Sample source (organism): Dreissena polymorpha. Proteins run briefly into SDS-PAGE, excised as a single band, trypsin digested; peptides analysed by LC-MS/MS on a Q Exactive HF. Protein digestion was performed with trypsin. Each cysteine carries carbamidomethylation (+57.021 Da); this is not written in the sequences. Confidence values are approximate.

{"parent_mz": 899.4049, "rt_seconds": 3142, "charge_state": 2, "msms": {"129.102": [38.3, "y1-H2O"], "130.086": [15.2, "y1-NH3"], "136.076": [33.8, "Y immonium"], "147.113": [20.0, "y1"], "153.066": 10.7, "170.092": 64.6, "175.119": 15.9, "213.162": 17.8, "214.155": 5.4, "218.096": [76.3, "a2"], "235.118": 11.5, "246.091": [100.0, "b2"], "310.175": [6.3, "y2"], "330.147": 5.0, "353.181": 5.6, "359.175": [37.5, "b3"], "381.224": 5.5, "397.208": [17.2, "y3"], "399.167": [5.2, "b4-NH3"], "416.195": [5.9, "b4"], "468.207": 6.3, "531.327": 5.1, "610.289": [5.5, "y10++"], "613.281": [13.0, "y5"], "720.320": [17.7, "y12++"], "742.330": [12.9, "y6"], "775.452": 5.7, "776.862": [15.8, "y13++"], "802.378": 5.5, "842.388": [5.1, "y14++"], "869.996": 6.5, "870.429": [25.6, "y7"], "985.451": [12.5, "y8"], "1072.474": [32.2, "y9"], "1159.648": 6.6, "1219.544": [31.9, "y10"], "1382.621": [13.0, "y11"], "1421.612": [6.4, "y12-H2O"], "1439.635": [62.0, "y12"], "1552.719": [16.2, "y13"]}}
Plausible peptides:
1. NMIGYFSDKETDSYK	0.99
Molecular formula: C79H116N18O28S | Monoisotopic mass: 1796.7927 Da | Error: +1.4 ppm | Explained intensity: 78% | Cleavages seen: 13 of 14 | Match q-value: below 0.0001 | Precursor neutral mass: 1796.795 Da | Order taken from the database: T11-D12